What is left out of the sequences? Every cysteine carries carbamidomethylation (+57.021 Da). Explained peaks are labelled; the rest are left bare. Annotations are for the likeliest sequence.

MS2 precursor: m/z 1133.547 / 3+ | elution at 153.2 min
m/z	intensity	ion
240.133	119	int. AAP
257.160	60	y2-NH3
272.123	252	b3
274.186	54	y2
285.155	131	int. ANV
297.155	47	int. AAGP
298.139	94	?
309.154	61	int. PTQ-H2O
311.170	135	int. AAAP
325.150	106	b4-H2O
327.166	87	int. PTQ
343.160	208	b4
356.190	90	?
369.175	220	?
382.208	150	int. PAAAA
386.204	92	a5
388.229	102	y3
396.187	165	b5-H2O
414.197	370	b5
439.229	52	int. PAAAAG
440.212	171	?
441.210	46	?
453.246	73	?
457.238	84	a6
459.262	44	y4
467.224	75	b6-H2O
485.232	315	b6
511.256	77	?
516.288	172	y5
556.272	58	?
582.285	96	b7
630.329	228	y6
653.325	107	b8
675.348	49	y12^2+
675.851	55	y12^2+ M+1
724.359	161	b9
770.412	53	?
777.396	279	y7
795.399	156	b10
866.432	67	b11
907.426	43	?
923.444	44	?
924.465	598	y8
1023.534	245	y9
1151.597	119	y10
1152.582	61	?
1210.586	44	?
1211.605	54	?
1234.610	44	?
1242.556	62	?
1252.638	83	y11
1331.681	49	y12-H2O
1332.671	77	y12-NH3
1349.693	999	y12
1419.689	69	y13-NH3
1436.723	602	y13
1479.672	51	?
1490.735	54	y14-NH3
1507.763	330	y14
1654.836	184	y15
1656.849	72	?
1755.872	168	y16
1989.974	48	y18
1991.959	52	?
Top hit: AEAAAAPAAAAGPNQM(+15.99)SFTFASPTQVFFNGANVR - 85%; alternatively AEAAAAPAAAAGP(+15.99)NQMSFTFASPTQVFFNGANVR - 15%
Too few site-determining ions to place the modification firmly.
Calculated mass: 3397.6150 Da
Matched intensity: 85%
Bonds covered: 25 of 33
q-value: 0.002
Species: Macaca mulatta
Observed mass: 3397.619 Da
Peptide ends: one end was not made by the enzyme

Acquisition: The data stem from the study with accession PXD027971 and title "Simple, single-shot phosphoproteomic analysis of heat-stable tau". The study's record names Macaca mulatta and Rattus norvegicus. Sample conditions: material: dorsolateral prefrontal cortex; time: 25.3 years of age; age group: aged; extract: heat-stable fraction, total lysate (unenriched). Enzyme: trypsin. MS used: Q Exactive.